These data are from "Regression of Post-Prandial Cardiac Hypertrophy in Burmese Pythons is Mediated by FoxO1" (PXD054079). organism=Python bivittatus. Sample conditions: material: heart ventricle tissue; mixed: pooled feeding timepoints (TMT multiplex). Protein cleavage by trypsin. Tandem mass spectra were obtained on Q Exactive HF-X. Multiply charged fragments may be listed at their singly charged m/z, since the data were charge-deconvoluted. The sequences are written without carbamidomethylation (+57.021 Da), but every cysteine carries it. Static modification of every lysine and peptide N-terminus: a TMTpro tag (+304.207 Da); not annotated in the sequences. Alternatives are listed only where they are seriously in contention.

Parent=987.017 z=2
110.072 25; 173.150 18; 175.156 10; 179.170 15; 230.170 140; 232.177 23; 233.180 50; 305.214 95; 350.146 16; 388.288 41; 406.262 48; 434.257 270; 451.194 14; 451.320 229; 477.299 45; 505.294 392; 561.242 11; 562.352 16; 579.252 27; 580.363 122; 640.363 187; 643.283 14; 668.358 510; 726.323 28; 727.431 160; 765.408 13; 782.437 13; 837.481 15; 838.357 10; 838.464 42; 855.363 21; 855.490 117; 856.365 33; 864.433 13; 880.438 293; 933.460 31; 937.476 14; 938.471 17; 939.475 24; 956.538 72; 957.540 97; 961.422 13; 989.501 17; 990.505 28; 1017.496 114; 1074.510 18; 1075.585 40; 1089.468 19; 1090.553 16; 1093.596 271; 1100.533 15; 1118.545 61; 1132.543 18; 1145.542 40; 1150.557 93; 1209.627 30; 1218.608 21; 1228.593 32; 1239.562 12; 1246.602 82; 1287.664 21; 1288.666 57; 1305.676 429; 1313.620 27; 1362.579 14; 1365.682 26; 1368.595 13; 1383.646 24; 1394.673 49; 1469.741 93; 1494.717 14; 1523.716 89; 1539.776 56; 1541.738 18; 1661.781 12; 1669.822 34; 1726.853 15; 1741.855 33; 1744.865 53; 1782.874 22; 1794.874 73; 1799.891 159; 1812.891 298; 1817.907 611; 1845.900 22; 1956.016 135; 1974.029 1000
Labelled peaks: imm H = 110.072, tag ion = 305.214, PDH internal = 350.146, a1 = 406.262, b1 = 434.257, PDHT internal = 451.194, y1 = 451.320, a2 = 477.299, b2 = 505.294, y2-18 = 562.352, PDHTQ internal = 579.252, y2 = 580.363, a3 = 640.363, b3 = 668.358, PDHTQF internal = 726.323, y3 = 727.431, b4 = 765.408, y4-18 = 837.481, y4-17 = 838.464, y4 = 855.490, b5 = 880.438, y5 = 956.538, a6 = 989.501, b6 = 1017.496, y6-18 = 1075.585, a7 = 1090.553, y6 = 1093.596, b7-18 = 1100.533, b7 = 1118.545, a8 = 1218.608, b8-18 = 1228.593, b8 = 1246.602, y8-18 = 1287.664, y8 = 1305.676, y10 = 1539.776
Best candidate: EAYPDHTQFEK (0.99)
Modified residues: only the fixed ones | Chemical formula: C77[13C]14H135N17[15N]4O27 | Intensity explained: 51% | Backbone bonds with an ion: 10 of 10 | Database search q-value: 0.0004